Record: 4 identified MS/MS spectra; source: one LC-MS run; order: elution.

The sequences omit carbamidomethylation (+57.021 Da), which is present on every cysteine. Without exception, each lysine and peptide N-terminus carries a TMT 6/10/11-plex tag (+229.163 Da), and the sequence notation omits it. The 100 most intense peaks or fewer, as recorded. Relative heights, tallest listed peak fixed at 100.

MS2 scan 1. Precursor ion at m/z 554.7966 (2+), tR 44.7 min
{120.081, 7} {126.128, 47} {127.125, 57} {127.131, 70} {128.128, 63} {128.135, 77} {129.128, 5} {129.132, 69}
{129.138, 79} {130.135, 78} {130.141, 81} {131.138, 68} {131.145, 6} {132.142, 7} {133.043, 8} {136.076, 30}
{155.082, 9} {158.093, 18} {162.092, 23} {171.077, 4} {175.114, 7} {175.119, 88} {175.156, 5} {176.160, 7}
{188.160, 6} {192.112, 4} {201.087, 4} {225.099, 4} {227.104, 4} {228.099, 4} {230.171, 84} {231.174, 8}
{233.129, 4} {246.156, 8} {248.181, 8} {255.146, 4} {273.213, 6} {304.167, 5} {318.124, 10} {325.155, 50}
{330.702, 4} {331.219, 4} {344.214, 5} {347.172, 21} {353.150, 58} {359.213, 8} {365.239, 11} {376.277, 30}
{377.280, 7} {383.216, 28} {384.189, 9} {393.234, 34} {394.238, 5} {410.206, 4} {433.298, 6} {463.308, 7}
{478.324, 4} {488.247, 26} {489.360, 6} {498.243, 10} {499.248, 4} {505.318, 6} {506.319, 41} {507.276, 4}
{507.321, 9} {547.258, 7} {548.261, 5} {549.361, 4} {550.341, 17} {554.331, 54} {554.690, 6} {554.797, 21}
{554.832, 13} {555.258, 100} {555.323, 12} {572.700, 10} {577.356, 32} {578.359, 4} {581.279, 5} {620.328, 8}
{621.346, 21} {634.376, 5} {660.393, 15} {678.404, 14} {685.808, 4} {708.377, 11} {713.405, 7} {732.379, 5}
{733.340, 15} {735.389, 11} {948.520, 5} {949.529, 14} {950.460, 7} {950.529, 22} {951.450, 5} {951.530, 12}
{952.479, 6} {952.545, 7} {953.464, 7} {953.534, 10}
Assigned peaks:
175.119	y1 +R
488.247	y4 +SPE
393.234	b1 +Y
506.319	b2 +L
621.346	b3 +D
708.377	b4 +S
158.093	y1-NH3
384.189	y3-NH3
365.239	a1
478.324	a2
554.797	precursor++
136.076	immonium Y
230.171	whole tag
126.128	reporter ion
127.125	reporter ion
127.131	reporter ion
128.128	reporter ion
128.135	reporter ion
129.128	reporter ion
129.132	reporter ion
129.138	reporter ion
130.135	reporter ion
130.141	reporter ion
131.138	reporter ion
131.145	reporter ion
132.142	reporter ion iso1
231.174	whole tag iso1
394.238	b1 iso1
507.321	b2 iso1
Best candidate: YLDSPER
Reliability: very high, 98%
Other possibilities: none
Calculated monoisotopic mass: 1107.5763 Da; Mass error: +2.1 ppm; Protein: Serine/threonine-protein kinase VRK3 (Vrk3, Q8K3G5); Measured neutral mass: 1107.579 Da

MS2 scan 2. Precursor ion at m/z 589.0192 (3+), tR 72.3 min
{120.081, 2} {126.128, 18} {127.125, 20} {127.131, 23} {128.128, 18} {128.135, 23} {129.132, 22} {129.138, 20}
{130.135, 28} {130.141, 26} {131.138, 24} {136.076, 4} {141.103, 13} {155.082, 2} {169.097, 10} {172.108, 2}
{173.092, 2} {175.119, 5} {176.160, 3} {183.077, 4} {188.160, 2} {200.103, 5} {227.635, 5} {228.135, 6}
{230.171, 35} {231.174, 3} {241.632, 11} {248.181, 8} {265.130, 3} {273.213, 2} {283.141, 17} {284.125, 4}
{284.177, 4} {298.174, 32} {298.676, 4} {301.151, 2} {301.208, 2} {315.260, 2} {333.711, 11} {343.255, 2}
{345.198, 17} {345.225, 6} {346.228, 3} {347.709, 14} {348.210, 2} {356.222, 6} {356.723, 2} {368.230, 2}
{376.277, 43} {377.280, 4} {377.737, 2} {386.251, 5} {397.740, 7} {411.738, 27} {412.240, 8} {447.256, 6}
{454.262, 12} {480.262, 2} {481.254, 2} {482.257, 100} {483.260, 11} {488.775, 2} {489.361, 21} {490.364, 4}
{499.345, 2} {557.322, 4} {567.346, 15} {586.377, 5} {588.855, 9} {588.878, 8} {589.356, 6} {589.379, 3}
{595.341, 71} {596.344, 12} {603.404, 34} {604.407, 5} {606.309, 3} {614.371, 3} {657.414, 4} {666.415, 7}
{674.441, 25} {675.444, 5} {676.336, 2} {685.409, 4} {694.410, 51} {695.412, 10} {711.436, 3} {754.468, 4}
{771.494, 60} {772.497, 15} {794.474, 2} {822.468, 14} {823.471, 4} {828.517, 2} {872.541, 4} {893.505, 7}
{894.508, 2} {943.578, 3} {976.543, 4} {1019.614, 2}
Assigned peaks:
376.277	y1 +K
489.361	y2 +L
603.404	y3 +N
674.441	y4 +A
771.494	y5 +P
386.251	y5++
872.541	y6 +T
943.578	y7 +A
345.198	b1 +D
482.257	b2 +H
241.632	b2++
595.341	b3 +L
298.174	b3++
694.410	b4 +V
347.709	b4++
822.468	b5 +Q
411.738	b5++
893.505	b6 +A
447.256	b6++
586.377	y3-NH3
657.414	y4-NH3
754.468	y5-NH3
377.737	y5-NH3++
976.543	b7-H2O
488.775	b7-H2O++
454.262	a2
567.346	a3
666.415	a4
794.474	a5
141.103	internal PA-CO
155.082	internal AT-H2O
169.097	internal PA
172.108	internal QA-CO
173.092	internal AT
200.103	internal QA
228.135	internal VQ
283.141	internal PAN
301.151	internal QAT
230.171	whole tag
126.128	reporter ion
127.125	reporter ion
127.131	reporter ion
128.128	reporter ion
128.135	reporter ion
129.132	reporter ion
129.138	reporter ion
130.135	reporter ion
130.141	reporter ion
131.138	reporter ion
231.174	whole tag iso1
298.676	b3++ iso1
348.210	b4++ iso1
377.280	y1 iso1
412.240	b5++ iso1
483.260	b2 iso1
490.364	y2 iso1
596.344	b3 iso1
604.407	y3 iso1
675.444	y4 iso1
695.412	b4 iso1
772.497	y5 iso1
823.471	b5 iso1
894.508	b6 iso1
Best candidate: DHLVQATPANLK
Reliability: very high, 99%
Other possibilities: none
Calculated monoisotopic mass: 1764.0300 Da; Mass error: +3.3 ppm; Protein: Inter-alpha-trypsin inhibitor heavy chain H3 (Itih3, Q61704); Measured neutral mass: 1764.036 Da

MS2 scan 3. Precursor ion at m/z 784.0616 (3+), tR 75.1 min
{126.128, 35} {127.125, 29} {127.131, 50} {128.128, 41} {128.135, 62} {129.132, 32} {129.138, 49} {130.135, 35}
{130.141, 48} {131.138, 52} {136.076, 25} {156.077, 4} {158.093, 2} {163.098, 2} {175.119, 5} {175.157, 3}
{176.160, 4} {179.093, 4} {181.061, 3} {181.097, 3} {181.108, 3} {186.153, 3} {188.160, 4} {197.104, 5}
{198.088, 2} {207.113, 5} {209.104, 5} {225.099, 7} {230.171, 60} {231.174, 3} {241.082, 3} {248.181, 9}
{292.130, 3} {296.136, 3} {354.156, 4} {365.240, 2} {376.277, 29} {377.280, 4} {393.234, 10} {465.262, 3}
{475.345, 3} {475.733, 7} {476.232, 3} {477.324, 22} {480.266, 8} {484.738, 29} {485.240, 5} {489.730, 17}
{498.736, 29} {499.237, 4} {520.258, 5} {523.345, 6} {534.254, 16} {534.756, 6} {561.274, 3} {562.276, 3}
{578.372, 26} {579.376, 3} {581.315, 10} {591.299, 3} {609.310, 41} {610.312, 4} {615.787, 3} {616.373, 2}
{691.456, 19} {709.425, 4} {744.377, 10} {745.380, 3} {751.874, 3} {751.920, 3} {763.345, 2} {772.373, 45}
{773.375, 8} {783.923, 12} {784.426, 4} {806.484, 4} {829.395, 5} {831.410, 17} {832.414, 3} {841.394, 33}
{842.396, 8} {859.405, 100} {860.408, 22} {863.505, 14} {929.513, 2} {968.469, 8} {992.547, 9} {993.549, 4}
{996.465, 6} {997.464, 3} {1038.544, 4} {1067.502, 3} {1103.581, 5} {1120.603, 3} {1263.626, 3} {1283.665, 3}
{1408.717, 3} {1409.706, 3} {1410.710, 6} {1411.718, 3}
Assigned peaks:
376.277	y1 +K
477.324	y2 +T
578.372	y3 +T
691.456	y4 +L
806.484	y5 +D
863.505	y6 +G
992.547	y7 +E
1120.603	y8 +Q
1283.665	y9 +Y
393.234	b1 +Y
480.266	b2 +S
609.310	b3 +E
772.373	b4 +Y
859.405	b5 +S
996.465	b6 +H
498.736	b6++
1067.502	b7 +A
534.254	b7++
615.787	b8++ +Y
1103.581	y8-NH3
591.299	b3-H2O
841.394	b5-H2O
489.730	b6-H2O++
365.240	a1
581.315	a3
744.377	a4
831.410	a5
968.469	a6
181.108	internal HA-CO
197.104	internal SH-CO
209.104	internal HA
225.099	internal SH
292.130	internal YQ
296.136	internal SHA
136.076	immonium Y
230.171	whole tag
126.128	reporter ion
127.125	reporter ion
127.131	reporter ion
128.128	reporter ion
128.135	reporter ion
129.132	reporter ion
129.138	reporter ion
130.135	reporter ion
130.141	reporter ion
131.138	reporter ion
231.174	whole tag iso1
377.280	y1 iso1
499.237	b6++ iso1
534.756	b7++ iso1
579.376	y3 iso1
610.312	b3 iso1
745.380	a4 iso1
773.375	b4 iso1
832.414	a5 iso1
842.396	b5-H2O iso1
860.408	b5 iso1
993.549	y7 iso1
997.464	b6 iso1
Best candidate: YSEYSHAYQEGDLTTK
Reliability: very high, 99%
Other possibilities: none
Calculated monoisotopic mass: 2349.1531 Da; Mass error: +4.2 ppm; Protein: Protein prune homolog 2 (Prune2, Q52KR3); Measured neutral mass: 2349.163 Da

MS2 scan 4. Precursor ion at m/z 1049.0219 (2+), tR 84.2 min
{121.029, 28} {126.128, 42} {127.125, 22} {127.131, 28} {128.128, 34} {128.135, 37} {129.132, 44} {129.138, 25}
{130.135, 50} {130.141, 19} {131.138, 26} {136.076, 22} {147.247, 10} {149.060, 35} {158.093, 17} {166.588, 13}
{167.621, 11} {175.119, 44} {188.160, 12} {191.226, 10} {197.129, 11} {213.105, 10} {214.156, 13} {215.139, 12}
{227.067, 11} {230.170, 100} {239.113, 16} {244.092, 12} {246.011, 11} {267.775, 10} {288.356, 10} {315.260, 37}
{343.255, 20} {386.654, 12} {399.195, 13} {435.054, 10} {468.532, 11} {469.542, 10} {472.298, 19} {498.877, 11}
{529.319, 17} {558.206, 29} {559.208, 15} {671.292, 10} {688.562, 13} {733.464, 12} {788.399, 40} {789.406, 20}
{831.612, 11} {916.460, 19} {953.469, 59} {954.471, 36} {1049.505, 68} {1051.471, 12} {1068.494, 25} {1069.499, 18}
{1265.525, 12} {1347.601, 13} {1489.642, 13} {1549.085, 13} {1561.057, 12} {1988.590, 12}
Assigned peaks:
175.119	y1 +R
953.469	y9
1068.494	y10 +D
343.255	b1 +I
472.298	b2 +E
529.319	b3 +G
788.399	b6 +SGD
916.460	b7 +Q
158.093	y1-NH3
1051.471	y10-NH3
315.260	a1
136.076	immonium Y
230.170	whole tag
126.128	reporter ion
127.125	reporter ion
127.131	reporter ion
128.128	reporter ion
128.135	reporter ion
129.132	reporter ion
129.138	reporter ion
130.135	reporter ion
130.141	reporter ion
131.138	reporter ion
789.406	b6 iso1
954.471	y9 iso1
1069.499	y10 iso1
Best candidate: IEGSGDQIDTYELSGGAR
Reliability: high, 90%
Other possibilities: none
Calculated monoisotopic mass: 2096.0225 Da; Mass error: +3.2 ppm; Protein: Dynamin-1 (Dnm1, P39053); Measured neutral mass: 2096.029 Da

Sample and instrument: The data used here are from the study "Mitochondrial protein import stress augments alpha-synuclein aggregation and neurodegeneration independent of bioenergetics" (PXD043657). Origin (species): Mus musculus. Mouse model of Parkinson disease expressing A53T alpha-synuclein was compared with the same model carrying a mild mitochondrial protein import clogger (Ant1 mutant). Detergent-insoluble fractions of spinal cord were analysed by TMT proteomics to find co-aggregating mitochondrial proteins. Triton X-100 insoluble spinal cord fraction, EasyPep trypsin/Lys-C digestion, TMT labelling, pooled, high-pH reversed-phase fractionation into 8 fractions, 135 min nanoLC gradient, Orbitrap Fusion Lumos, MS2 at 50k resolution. Experimental condition: material: spinal cord, Triton X-100 insoluble fraction; extract: 0.5% Triton X-100 insoluble fraction. The protease here was trypsin. Measured on Orbitrap Fusion Lumos.